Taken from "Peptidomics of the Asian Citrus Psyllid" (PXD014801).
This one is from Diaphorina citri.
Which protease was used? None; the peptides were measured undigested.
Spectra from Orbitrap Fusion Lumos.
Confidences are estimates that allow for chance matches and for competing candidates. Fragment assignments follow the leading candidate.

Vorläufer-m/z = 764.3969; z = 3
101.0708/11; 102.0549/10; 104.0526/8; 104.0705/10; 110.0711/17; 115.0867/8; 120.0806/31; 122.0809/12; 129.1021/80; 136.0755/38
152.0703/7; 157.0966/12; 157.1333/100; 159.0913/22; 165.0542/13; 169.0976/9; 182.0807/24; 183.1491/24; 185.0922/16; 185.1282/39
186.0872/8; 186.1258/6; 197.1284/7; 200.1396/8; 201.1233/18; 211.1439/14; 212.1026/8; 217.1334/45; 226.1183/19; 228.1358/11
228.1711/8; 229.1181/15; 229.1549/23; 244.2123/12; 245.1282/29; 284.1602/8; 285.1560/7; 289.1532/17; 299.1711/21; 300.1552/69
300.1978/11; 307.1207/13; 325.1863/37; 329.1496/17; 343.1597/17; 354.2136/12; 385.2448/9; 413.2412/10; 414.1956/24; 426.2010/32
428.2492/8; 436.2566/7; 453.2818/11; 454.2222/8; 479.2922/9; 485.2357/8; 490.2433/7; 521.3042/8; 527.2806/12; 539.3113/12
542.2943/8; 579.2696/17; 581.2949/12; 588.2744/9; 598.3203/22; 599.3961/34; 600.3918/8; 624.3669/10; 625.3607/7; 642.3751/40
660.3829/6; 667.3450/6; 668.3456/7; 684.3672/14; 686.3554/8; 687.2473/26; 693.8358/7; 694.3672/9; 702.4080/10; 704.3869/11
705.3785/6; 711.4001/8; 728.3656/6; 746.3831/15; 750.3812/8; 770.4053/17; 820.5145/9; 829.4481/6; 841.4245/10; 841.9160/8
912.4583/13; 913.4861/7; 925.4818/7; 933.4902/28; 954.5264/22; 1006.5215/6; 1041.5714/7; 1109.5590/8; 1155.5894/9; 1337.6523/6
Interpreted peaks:
182.08 y1
329.15 y2
426.20 y3
750.38 y6
1109.56 y10
1337.65 y12
185.13 b2
300.16 b3
413.24 b4
527.28 b5
598.32 b6
711.40 b7
954.53 b9
933.49 b18²⁺
581.29 b6-NH3
157.13 a2
385.24 a4
299.17 int. LNA
325.19 int. PIN
343.16 int. DLN
414.20 int. DLNA
428.25 int. AIKD
453.28 int. KPIN
104.05 imm. M
120.08 imm. F
136.08 imm. Y
Peptide matches: {"AIDLNAIKDPMGSSKPINPFY": 0.99}
Chemical formula: C104H163N25O31S
Calculated mass: 2290.1668 Da
Mass error: +0.9 ppm
Share of listed intensity explained: 39%
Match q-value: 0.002
Protein: Allergen Cr-PI (LOC103514781, A0A1S4EI64)
Order not fixed by the main ion series: A1-I2, K8-D9, P10-M11, G12-K15, P16-N18